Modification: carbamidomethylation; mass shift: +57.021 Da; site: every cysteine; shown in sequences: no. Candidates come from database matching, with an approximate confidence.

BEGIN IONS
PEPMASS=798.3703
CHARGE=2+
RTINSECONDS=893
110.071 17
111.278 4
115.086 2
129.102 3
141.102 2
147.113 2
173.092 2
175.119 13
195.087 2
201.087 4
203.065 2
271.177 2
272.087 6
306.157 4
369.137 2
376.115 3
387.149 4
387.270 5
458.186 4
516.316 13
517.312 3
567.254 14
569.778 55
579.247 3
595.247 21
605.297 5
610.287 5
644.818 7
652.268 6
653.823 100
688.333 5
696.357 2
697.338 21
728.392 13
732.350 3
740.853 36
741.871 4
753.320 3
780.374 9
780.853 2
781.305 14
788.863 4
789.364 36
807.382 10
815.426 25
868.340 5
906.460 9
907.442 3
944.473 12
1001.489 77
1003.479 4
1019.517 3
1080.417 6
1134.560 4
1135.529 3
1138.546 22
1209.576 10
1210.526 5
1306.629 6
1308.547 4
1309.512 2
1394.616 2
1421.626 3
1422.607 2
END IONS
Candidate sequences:
#1 DSSPAHGESPDEVLR (prob. 99%)
Modified residues: none
Formula: C65H102N20O27
Calculated monoisotopic mass: 1594.7223 Da
Measured neutral mass: 1594.726 Da
Fragment assignments: Imm-H = 110.071 | y1 = 175.119 | int. HG = 195.087 | b2 = 203.065 | y2-NH3 = 271.177 | b3-H2O = 272.087 | int. PAH = 306.157 | b4-H2O = 369.137 | b4 = 387.149 | y3 = 387.270 | b5 = 458.186 | y4 = 516.316 | a6 = 567.254 | y10(2+) = 569.778 | int. PAHGES = 579.247 | b6 = 595.247 | y11(2+) = 605.297 | y12-H2O(2+) = 644.818 | b7 = 652.268 | y12(2+) = 653.823 | y13-H2O(2+) = 688.333 | y13(2+) = 697.338 | y6 = 728.392 | y14-NH3(2+) = 732.350 | y14(2+) = 740.853 | a8 = 753.320 | b8 = 781.305 | p-H2O(2+) = 789.364 | y7 = 815.426 | b9 = 868.340 | y8 = 944.473 | y9 = 1001.489 | b11 = 1080.417 | y10 = 1138.546 | y11 = 1209.576 | y12 = 1306.629 | b13 = 1308.547 | b14 = 1421.626

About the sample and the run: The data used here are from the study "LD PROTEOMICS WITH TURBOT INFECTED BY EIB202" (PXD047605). In terms of species, the sample is from Scophthalmus maximus. The sample: material: liver lipid droplets; time: 48 hours post-injection; treatment: PBS injection (control). Proteins were digested with trypsin. Instrument: Q Exactive HF, HCD.